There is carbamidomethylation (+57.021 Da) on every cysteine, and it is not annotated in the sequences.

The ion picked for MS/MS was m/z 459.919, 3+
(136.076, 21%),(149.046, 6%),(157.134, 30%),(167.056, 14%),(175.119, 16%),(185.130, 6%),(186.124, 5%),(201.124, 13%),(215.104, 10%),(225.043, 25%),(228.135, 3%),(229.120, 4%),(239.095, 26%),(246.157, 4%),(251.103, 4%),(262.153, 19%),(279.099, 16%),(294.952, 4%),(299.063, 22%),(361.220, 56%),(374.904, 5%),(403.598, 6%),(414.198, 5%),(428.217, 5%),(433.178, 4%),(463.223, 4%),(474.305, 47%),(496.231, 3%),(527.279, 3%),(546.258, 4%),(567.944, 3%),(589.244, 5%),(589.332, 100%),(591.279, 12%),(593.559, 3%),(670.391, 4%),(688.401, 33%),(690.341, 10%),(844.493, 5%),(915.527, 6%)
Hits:
1) ALYN[Deamidated]AGVVDLVSR (confident)
Modifications: deamidation on N4
Theoretical neutral mass: 1376.7300 Da
Intensity explained: 73%
Source protein: E3 ubiquitin-protein ligase MYLIP (MYLIP, Q8WY64)
Location: 329-341
Species: Homo sapiens
Measured neutral mass: 1376.735 Da
Residues the ladder does not order: A1-L2, Y3-N4
Fragment matches: 175.119 (y1), 262.153 (y2), 361.220 (y3), 474.305 (y4), 589.332 (y5), 688.401 (y6), 844.493 (y8), 915.527 (y9), 185.130 (b2), 463.223 (b4), 591.279 (b6), 690.341 (b7), 670.391 (y6-H2O), 157.134 (a2), 201.124 (int(DL-CO)), 215.104 (int(VD)), 228.135 (int(AGV)), 229.120 (int(DL)), 251.103 (int(YN[Deamidated]-CO)), 279.099 (int(YN[Deamidated])), 136.076 (Y immonium)

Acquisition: Species sampled: Homo sapiens. Digestion of the proteins employed trypsin. Frag. method: HCD.